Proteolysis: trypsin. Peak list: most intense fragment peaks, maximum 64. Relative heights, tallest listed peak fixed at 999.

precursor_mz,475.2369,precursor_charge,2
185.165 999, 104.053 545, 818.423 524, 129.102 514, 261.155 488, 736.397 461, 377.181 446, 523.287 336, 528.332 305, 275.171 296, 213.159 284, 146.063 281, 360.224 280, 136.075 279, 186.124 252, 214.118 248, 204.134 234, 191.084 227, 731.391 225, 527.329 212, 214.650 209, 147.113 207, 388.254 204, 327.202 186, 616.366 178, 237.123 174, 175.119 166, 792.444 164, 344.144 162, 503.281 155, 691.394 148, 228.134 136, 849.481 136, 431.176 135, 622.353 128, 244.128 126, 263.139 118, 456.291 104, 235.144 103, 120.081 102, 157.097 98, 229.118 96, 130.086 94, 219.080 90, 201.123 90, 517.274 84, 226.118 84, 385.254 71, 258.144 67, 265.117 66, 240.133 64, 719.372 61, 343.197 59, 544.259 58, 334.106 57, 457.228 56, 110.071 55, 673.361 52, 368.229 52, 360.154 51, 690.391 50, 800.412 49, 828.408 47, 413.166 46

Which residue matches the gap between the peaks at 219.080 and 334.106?
That is a gap of 115.026, so it matches aspartate (D) (residue mass 115.027).

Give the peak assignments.
Imm-M	104.053
y1-H2O	129.102
y1-NH3	130.086
y1	147.113
y2-H2O	186.124
a2	191.084
y2	204.134
b2	219.080
y3-NH3	258.144
y3	275.171
b3	334.106
int(DLN(+0.98))	344.144
y4	388.254
int(SDLN(+0.98))	431.176
int(DLN(+0.98)L)	457.228
y5	503.281
y6	616.366
y7	731.391
y8-H2O	800.412
y8	818.423

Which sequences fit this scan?
MSDLN(+0.98)LAGK
Reliability: high, 99%

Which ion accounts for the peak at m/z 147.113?
Ion: y1. m/z: 147.113. Corresponds to the last residue (K), charge 1+.

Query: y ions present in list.
y1, y2, y3, y4, y5, y6, y7 and y8.